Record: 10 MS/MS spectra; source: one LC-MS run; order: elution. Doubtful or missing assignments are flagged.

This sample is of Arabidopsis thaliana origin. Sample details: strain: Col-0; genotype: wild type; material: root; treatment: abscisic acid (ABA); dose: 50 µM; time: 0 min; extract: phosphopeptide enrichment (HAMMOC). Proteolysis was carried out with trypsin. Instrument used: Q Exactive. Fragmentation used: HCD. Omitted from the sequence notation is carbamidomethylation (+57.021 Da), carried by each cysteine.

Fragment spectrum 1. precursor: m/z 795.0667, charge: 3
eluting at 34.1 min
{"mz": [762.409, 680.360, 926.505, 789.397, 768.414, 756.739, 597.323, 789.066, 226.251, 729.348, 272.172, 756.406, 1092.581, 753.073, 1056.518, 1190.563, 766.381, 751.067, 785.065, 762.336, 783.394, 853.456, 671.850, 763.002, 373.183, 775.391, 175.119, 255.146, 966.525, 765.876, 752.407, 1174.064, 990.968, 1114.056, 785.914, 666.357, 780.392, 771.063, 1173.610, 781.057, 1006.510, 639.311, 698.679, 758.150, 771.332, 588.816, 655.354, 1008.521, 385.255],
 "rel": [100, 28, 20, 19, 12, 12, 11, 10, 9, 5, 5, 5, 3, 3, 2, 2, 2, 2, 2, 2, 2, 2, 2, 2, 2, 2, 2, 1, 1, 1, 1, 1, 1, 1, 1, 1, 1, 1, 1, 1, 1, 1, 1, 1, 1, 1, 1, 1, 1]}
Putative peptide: RESPSPAKPSRPS[Phospho]PSQQTIPR
How sure: highly likely, 90%
Modifications: phosphorylation on S13; Elemental formula: C97H164N33O35P; Calculated mass: 2382.1805 Da; Share of listed intensity explained: 76%; Backbone bonds with an ion: 8 of 20; Observed mass: 2382.178 Da; Order taken from the database: E2-S3, P4-K8, P9-R11, P12-S13, P14-T18
Ion assignments:
- 762.409: precursor-H3PO4+++
- 680.360: b13-H3PO4++
- 926.505: y8
- 789.397: precursor-NH3+++
- 597.323: b11++
- 789.066: precursor-H2O+++
- 729.348: b13++
- 272.172: y2
- 1092.581: y10-H3PO4
- 1056.518: b19++
- 1190.563: y10
- 766.381: y13++ M+1
- 853.456: b8
- 373.183: b3
- 175.119: y1
- 255.146: y2-NH3
- 765.876: y13++
- 990.968: b18-H2O++
- 1114.056: y20++
- 588.816: b11-NH3++
- 385.255: y3

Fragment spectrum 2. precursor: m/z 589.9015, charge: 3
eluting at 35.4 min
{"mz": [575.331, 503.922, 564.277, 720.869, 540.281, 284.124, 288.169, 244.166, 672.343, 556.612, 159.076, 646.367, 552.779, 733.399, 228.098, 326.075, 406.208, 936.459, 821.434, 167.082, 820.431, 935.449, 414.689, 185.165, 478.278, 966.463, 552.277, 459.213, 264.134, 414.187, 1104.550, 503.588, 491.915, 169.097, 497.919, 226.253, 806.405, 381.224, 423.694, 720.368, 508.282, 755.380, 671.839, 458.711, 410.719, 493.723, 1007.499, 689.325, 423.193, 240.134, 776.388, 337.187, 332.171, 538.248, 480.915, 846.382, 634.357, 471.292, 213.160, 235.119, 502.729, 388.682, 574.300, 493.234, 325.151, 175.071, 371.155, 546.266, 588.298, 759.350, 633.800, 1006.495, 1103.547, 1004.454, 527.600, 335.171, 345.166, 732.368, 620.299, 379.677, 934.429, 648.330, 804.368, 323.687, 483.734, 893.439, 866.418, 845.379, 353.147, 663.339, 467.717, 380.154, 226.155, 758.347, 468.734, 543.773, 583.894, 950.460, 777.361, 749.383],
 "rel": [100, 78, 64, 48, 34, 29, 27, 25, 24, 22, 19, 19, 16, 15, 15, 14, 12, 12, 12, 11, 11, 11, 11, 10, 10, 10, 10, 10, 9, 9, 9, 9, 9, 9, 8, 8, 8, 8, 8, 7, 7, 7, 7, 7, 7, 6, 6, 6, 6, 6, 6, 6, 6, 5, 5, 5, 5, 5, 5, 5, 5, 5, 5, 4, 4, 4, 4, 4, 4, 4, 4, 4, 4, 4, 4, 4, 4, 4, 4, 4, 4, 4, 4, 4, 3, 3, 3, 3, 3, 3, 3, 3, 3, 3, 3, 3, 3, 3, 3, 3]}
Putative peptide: SSS[Phospho]M[Oxidation]AGGGSGSGDYGGPIK
How sure: about even, 40%
Runners-up: S[Phospho]SSM[Oxidation]AGGGSGSGDYGGPIK [less likely, 25%]; SSSM[Oxidation]AGGGS[Phospho]GSGDYGGPIK [less likely, 15%]
Observed mass: 1766.683 Da
Ion assignments, taking the likeliest candidate:
- 806.405: y8
- 634.357: y6
- 471.292: y5
- 175.071: b2
- 893.439: y9
- 583.894: precursor-H2O+++
- 950.460: y10
- 749.383: y7

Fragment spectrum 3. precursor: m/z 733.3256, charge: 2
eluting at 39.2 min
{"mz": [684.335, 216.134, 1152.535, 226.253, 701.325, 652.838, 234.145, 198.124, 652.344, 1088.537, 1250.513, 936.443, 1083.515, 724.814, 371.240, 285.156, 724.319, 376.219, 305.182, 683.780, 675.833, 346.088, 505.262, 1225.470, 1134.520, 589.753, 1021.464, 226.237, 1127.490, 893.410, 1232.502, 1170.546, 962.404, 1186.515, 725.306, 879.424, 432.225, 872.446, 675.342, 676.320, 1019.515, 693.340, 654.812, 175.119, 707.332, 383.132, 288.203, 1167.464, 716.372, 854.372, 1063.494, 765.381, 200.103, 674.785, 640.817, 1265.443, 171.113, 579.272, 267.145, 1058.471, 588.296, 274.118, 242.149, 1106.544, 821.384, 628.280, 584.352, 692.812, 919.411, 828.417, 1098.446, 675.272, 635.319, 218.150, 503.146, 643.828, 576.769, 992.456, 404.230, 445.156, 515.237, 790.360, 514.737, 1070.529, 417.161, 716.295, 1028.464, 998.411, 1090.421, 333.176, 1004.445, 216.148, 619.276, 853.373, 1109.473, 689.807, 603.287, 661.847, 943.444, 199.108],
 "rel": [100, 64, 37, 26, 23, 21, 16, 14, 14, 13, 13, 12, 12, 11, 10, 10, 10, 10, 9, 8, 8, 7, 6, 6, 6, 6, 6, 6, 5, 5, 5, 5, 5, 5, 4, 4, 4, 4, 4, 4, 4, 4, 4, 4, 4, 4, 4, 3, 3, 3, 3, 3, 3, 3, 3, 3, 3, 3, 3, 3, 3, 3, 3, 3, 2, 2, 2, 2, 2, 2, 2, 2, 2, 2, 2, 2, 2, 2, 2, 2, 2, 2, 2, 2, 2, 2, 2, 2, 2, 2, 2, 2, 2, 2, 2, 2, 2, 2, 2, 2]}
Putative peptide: SKS[Phospho]FGNLM[Oxidation]EAASK
How sure: almost certain, 99%
Modifications: phosphorylation on S3 and oxidation on M8; Elemental formula: C58H97N16O24PS; Calculated mass: 1464.6320 Da; Share of listed intensity explained: 60%; Backbone bonds with an ion: 10 of 12; Observed mass: 1464.637 Da; Order taken from the database: L7-M8, S12-K13
Ion assignments:
- 684.335: precursor-H3PO4++
- 216.134: b2
- 1152.535: y11-H3PO4
- 701.325: precursor-CH4SO++
- 234.145: y2
- 198.124: b2-H2O
- 1250.513: y11
- 936.443: y9
- 1083.515: y10
- 724.814: precursor-NH3++
- 285.156: b3-H3PO4
- 724.319: precursor-H2O++
- 376.219: y4
- 305.182: y3
- 505.262: y5
- 1134.520: b11-H3PO4
- 1232.502: b11
- 1186.515: y11-CH4SO
- 879.424: y8
- 432.225: b4-H3PO4
- 872.446: y9-CH4SO
- 1019.515: y10-CH4SO
- 383.132: b3
- 716.372: b7-H3PO4
- 1063.494: b10-H3PO4
- 765.381: y7
- 640.817: y12-H3PO4++
- 588.296: y6-CH4SO
- 919.411: y9-NH3
- 576.769: y11-H3PO4++
- 992.456: b9-H3PO4
- 1090.421: b9
- 689.807: y12++
- 603.287: b6-H3PO4
- 199.108: b2-NH3

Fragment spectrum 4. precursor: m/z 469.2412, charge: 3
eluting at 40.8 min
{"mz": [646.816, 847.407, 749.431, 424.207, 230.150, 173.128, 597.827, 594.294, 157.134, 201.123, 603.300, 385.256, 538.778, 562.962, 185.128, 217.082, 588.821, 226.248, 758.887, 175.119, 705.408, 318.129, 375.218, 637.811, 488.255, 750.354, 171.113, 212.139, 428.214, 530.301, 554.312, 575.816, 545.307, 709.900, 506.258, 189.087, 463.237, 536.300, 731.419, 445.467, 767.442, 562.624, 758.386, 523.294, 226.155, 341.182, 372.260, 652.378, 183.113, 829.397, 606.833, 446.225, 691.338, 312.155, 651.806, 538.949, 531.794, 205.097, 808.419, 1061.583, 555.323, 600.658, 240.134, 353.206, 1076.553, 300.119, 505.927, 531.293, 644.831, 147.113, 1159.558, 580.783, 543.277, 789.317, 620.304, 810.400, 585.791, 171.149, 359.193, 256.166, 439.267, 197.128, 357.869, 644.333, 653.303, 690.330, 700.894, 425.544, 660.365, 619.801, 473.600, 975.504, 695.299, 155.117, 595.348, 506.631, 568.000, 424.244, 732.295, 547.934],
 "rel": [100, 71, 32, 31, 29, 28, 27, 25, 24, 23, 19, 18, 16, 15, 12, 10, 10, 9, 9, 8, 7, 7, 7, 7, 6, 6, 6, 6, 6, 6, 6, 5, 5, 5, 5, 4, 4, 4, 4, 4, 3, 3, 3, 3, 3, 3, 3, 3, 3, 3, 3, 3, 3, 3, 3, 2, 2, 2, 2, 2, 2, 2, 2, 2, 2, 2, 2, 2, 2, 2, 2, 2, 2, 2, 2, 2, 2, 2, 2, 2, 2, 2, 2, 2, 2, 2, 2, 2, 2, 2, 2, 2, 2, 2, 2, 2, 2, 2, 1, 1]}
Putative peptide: ISETKPPTS[Phospho]PLR
How sure: highly likely, 90%
Runners-up: ISETKPPT[Phospho]SPLR [less likely, 10%]
Modifications: phosphorylation on S9; Elemental formula: C58H101N16O22P; Calculated mass: 1404.7014 Da; Share of listed intensity explained: 69%; Backbone bonds with an ion: 9 of 11; Taxon: Arabidopsis thaliana; Observed mass: 1404.702 Da; Order taken from the database: T8-S9, P10-L11
Ion assignments, taking the likeliest candidate:
- 646.816: y11++
- 847.407: y7
- 749.431: y7-H3PO4
- 424.207: y7++
- 230.150: int(TK)
- 173.128: a2
- 597.827: y11-H3PO4++
- 594.294: y10-H2O++
- 201.123: b2
- 603.300: y10++
- 385.256: y3
- 538.778: y9++
- 217.082: int(SE)
- 175.119: y1
- 318.129: int(SET)
- 375.218: y7-H3PO4++
- 637.811: y11-H2O++
- 488.255: y8++
- 750.354: y6
- 212.139: int(TK-H2O)
- 554.312: y10-H3PO4++
- 189.087: int(SE-CO)
- 463.237: precursor-H2O+++
- 226.155: int(KP)
- 341.182: int(ETK-H2O)
- 652.378: y6-H3PO4
- 183.113: b2-H2O
- 829.397: y7-H2O
- 446.225: int(SETK)
- 312.155: b3-H2O
- 555.323: y5-H3PO4
- 1076.553: y9
- 300.119: int(SET-H2O)
- 359.193: int(ETK)
- 439.267: y8-H3PO4++
- 653.303: y5
- 975.504: y8

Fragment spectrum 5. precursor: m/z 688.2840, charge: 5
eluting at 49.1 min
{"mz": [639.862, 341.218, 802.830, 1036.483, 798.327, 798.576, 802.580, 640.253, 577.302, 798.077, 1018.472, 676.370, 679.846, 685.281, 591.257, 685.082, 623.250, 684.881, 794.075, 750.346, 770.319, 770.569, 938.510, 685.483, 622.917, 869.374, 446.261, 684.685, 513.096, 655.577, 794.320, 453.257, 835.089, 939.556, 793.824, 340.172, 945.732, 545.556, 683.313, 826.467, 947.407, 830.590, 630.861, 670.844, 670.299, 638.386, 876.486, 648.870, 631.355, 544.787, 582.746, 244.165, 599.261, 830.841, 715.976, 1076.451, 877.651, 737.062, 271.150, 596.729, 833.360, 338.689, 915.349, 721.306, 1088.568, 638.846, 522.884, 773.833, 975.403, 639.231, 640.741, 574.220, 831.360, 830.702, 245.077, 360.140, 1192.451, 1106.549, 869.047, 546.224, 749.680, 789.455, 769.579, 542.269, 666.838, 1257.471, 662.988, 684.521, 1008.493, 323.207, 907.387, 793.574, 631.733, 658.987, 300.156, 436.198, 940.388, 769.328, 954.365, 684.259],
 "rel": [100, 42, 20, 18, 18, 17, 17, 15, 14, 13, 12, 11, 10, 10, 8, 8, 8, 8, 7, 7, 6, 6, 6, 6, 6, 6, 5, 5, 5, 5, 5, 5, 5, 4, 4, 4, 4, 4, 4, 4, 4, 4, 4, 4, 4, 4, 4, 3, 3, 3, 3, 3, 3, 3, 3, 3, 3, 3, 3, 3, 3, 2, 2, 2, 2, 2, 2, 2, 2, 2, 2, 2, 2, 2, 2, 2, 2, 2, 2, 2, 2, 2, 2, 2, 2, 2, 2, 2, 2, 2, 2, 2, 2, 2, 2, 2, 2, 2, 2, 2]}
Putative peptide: TEEDENDDEDHEHKDDKTS[Phospho]PDSIVMVEAK
How sure: more likely than not, 75%
Runners-up: TEEDENDDEDHEHKDDKT[Phospho]SPDSIVMVEAK [less likely, 10%]
Observed mass: 3436.384 Da
Ion assignments, taking the likeliest candidate:
- 577.302: y5
- 676.370: y6
- 685.281: precursor-NH3^5 M+2
- 685.082: precursor-NH3^5 M+1
- 684.881: precursor-NH3^5
- 685.483: precursor-NH3^5 M+3
- 446.261: y4
- 684.685: precursor-H2O^5
- 670.299: y12-NH3++
- 876.486: y8
- 544.787: y10++
- 338.689: y6++
- 1088.568: y10
- 830.702: y21+++
- 360.140: b3
- 869.047: y22+++
- 789.455: y7
- 907.387: y23+++
- 954.365: b24+++

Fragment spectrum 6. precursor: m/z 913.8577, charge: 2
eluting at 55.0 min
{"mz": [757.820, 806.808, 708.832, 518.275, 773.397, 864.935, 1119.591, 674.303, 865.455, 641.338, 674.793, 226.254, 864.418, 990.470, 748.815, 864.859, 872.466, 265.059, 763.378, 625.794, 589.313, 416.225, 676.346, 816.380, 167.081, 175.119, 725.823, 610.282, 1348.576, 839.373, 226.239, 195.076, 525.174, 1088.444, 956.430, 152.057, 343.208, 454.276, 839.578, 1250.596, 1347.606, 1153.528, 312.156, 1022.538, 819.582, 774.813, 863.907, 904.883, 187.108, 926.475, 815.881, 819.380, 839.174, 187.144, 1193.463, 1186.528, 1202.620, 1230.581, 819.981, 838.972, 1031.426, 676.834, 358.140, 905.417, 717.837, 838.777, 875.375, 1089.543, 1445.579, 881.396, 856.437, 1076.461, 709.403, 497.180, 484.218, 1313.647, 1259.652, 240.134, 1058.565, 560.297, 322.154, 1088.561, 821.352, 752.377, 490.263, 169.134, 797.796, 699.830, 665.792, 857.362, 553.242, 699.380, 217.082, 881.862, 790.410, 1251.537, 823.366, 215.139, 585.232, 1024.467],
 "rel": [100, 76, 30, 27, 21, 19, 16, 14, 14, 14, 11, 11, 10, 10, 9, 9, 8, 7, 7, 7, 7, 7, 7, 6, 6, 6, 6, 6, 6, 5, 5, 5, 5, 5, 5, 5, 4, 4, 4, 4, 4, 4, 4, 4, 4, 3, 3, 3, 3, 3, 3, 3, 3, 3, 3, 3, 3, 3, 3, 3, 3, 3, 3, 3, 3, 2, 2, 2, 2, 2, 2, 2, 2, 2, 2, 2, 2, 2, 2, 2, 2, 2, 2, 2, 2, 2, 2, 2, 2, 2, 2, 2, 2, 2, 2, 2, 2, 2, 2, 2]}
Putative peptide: DVPS[Phospho]PYGS[Phospho]TSSAPVM[Oxidation]R
How sure: highly likely, 95%
Modifications: phosphorylation on S4, phosphorylation on S8 and oxidation on M15; Elemental formula: C70H113N19O32P2S; Calculated mass: 1825.6995 Da; Share of listed intensity explained: 45%; Backbone bonds with an ion: 11 of 15; Observed mass: 1825.701 Da; Order taken from the database: D1-V2, S4-Y6, P13-V14
Ion assignments:
- 757.820: y14-H3PO4++
- 806.808: y14++
- 518.275: y4
- 864.418: y8
- 990.470: y10-H3PO4
- 265.059: int(PS[Phospho])
- 763.378: y7
- 625.794: y12-H3PO4++
- 589.313: y5
- 676.346: y6
- 175.119: y1
- 525.174: int(PS[Phospho]PY)
- 1088.444: y10
- 454.276: y4-CH4SO
- 1250.596: y12-H3PO4
- 1153.528: y11-H3PO4
- 312.156: b3
- 774.813: y14-CH4SO++
- 187.108: a2
- 1031.426: y9
- 322.154: y2
- 797.796: y14-H2O++
- 699.380: y7-CH4SO
- 881.862: precursor-CH4SO++

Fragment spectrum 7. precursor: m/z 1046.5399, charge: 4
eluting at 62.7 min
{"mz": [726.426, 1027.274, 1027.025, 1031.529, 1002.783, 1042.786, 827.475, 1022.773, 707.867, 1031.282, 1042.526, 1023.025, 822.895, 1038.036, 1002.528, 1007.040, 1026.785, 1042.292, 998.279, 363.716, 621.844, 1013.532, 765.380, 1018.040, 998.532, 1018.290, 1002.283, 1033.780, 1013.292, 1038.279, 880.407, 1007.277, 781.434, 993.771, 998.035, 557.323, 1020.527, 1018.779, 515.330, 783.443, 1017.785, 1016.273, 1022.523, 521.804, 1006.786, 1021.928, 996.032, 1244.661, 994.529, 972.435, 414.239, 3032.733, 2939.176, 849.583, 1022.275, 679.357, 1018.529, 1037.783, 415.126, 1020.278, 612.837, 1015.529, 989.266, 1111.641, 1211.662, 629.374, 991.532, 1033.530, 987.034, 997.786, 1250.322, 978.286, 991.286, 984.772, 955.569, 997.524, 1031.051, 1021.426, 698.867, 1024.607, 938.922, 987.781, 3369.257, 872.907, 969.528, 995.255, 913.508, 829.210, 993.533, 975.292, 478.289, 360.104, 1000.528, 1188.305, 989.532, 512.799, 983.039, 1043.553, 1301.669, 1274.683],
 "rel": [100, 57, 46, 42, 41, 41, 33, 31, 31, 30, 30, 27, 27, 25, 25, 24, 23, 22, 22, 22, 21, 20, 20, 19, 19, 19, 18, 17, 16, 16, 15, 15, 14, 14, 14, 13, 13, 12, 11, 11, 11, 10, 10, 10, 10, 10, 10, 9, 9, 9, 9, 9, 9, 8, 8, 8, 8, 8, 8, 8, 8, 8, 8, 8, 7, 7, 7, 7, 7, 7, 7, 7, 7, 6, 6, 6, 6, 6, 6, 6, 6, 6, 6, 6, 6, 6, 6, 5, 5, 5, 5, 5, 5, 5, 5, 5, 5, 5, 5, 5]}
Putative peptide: no peptide assigned
Observed mass: 4182.130 Da

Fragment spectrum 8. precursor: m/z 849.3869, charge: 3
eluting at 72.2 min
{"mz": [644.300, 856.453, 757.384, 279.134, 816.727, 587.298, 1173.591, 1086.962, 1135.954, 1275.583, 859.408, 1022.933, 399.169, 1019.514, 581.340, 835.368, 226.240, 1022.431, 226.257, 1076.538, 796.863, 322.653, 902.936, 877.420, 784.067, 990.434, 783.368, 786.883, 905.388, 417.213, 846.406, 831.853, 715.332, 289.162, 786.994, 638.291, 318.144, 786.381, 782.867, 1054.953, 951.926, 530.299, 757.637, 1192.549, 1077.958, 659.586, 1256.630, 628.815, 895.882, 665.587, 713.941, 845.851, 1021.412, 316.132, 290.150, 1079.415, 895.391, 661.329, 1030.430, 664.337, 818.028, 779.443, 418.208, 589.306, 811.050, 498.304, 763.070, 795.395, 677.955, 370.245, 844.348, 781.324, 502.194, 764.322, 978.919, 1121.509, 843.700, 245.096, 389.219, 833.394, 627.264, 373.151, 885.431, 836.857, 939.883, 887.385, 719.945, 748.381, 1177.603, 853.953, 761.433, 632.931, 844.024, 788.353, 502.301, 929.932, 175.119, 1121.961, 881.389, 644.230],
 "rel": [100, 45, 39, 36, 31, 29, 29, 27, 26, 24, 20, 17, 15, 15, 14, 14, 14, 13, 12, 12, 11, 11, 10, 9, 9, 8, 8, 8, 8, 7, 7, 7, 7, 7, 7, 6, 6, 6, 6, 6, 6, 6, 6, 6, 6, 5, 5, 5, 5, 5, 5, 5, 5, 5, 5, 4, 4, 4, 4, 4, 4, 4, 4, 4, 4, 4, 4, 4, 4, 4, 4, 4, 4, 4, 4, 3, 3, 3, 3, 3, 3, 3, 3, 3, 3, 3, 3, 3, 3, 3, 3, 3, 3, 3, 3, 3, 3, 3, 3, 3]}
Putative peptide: KLQQT[Phospho]PTPM[Oxidation]AT[Phospho]PGYVIPEENR
How sure: almost certain, 99%
Modifications: phosphorylation on T5, oxidation on M9 and phosphorylation on T11; Elemental formula: C104H170N28O40P2S; Calculated mass: 2545.1325 Da; Share of listed intensity explained: 59%; Backbone bonds with an ion: 14 of 20; Observed mass: 2545.139 Da; Order taken from the database: K1-Q3, T5-T7, P8-M9, P17-E18
Ion assignments:
- 644.300: y5
- 856.453: y7
- 757.384: y6
- 816.727: precursor-H3PO4+++
- 587.298: y10++
- 1173.591: y10
- 1275.583: b11-H3PO4
- 859.408: b7-H2O
- 1019.514: y8
- 581.340: b5-H3PO4
- 835.368: y14++
- 1076.538: y9
- 796.863: b14-H3PO4++
- 322.653: y5++
- 902.936: b16-H3PO4++
- 877.420: b7
- 786.883: y14-H3PO4++ M+1
- 417.213: int(PGYV)
- 846.406: b15-H3PO4++
- 715.332: b13-H3PO4++
- 289.162: y2
- 638.291: b11-H3PO4++
- 318.144: int(PGY)
- 786.381: y14-H3PO4++
- 951.926: b16++
- 530.299: int(PGYVI)
- 1192.549: b10
- 1256.630: y11-H3PO4
- 628.815: y11-H3PO4++
- 845.851: b14++
- 316.132: int(PM[Oxidation]A)
- 895.391: b15++
- 664.337: y12-H3PO4++
- 779.443: b7-H3PO4
- 418.208: y3
- 498.304: b4
- 370.245: b3
- 764.322: b13++
- 1121.509: b9
- 245.096: int(PM[Oxidation])
- 885.431: y16-H3PO4++
- 175.119: y1

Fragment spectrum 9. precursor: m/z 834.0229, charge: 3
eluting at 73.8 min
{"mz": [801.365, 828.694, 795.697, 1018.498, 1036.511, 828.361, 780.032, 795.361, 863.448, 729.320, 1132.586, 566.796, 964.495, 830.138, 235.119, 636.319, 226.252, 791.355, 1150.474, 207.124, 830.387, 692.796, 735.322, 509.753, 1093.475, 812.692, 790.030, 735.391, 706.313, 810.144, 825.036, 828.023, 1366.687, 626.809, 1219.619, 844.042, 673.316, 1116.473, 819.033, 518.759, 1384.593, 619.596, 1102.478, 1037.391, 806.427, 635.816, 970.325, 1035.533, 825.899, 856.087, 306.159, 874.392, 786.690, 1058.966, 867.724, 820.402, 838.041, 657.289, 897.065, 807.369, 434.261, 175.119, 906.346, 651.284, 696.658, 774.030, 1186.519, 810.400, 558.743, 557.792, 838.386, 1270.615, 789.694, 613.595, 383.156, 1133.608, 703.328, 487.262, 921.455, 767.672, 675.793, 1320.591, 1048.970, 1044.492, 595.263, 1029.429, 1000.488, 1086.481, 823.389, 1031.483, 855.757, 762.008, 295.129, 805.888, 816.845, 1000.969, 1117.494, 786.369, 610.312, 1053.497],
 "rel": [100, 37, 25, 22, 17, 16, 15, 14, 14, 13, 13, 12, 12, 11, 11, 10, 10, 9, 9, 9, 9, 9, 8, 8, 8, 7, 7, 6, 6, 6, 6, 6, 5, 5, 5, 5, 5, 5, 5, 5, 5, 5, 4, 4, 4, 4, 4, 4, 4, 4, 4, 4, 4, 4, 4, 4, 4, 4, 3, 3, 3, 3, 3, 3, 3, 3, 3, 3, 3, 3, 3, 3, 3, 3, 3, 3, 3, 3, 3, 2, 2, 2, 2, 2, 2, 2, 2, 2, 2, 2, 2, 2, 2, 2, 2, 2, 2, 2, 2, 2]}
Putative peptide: [Gln->pyro-Glu]-QTTSMDKDM[Oxidation]IPHPTS[Phospho]GSTLSMR
How sure: less likely, 30%
Runners-up: [Gln->pyro-Glu]-QTTSMDKDM[Oxidation]IPHPTSGS[Phospho]TLSMR [less likely, 30%]; [Gln->pyro-Glu]-QTTSMDKDM[Oxidation]IPHPTSGSTLS[Phospho]MR [less likely, 15%]; [Gln->pyro-Glu]-QTTSMDKDM[Oxidation]IPHPTSGST[Phospho]LSMR [less likely, 10%]
Taxon: Arabidopsis thaliana; Observed mass: 2499.047 Da
Ion assignments, taking the likeliest candidate:
- 801.365: precursor-H3PO4+++
- 828.694: precursor-H2O+++ M+2
- 1018.498: y10-H3PO4
- 828.361: precursor-H2O+++ M+1
- 1150.474: b10
- 692.796: b12++
- 509.753: y10-H3PO4++
- 812.692: precursor-CH4SO+++
- 828.023: precursor-H2O+++
- 626.809: y12-H3PO4++
- 1116.473: y10
- 1384.593: b12
- 1037.391: b9
- 306.159: y2
- 820.402: y8-H3PO4
- 175.119: y1
- 558.743: y10++
- 383.156: b4-H2O
- 921.455: y9-H3PO4
- 675.793: y12++
- 1320.591: b12-CH4SO
- 1048.970: b20-H3PO4++
- 1086.481: b10-CH4SO

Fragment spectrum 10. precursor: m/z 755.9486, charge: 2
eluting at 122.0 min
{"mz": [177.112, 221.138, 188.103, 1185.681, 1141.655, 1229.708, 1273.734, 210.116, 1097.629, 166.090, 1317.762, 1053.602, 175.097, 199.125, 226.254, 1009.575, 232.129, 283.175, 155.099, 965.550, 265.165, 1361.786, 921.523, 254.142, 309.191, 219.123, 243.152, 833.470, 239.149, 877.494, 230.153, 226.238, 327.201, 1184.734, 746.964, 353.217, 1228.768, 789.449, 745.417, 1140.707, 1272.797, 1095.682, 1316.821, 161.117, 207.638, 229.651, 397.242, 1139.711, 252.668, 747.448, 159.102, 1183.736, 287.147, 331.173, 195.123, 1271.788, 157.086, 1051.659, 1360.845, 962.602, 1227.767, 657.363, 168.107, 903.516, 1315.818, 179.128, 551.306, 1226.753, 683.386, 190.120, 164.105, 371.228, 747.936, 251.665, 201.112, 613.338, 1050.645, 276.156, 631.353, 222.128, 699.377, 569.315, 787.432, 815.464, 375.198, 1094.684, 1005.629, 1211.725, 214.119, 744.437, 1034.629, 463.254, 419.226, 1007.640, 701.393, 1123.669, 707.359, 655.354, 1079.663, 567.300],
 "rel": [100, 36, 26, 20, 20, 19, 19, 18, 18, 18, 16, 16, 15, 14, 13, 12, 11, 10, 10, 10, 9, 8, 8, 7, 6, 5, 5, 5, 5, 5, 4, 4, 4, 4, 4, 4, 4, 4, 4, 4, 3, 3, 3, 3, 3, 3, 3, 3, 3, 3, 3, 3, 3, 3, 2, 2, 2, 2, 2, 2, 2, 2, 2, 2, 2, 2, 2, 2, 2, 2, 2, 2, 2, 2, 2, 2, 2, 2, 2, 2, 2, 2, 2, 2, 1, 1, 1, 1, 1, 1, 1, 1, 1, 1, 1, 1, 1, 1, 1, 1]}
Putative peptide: unassigned
Observed mass: 1509.883 Da